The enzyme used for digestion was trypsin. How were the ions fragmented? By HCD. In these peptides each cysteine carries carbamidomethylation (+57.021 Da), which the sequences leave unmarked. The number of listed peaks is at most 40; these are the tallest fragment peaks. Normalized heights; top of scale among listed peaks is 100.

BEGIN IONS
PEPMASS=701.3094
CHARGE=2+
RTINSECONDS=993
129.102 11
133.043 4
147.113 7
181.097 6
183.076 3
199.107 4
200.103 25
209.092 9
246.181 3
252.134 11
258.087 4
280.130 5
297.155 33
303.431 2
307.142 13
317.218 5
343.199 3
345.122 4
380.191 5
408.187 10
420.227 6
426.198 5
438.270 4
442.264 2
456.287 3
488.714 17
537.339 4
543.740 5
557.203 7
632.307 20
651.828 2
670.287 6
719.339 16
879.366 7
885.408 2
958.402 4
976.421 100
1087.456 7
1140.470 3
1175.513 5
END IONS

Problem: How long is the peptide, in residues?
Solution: 12 amino acid residues.

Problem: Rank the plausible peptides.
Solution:
1. EPAQPCSPDICK (0.99)

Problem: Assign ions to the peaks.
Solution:
y1-H2O	129.102
imm C(cam)	133.043
y1	147.113
a2	199.107
int(AQ)	200.103
b2-H2O	209.092
b3-H2O	280.130
int(PAQ)	297.155
y2	307.142
int(PCS)	345.122
b4-H2O	408.187
y3	420.227
b4	426.198
y8++	488.714
y9-H2O++	543.740
int(PCSPD)	557.203
y5	632.307
int(PCSPDI)	670.287
y6	719.339
y7	879.366
y8-H2O	958.402
y8	976.421
y9-NH3	1087.456
y10	1175.513

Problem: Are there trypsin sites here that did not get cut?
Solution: It has none.

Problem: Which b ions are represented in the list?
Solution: b4.

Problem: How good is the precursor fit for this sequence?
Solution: theoretical_mz=701.3105; error=-1.6 ppm.

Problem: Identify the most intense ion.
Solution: m/z: 976.421 | Ion: y8 | Description: the last 8 residues (PCSPDICK), charge 1+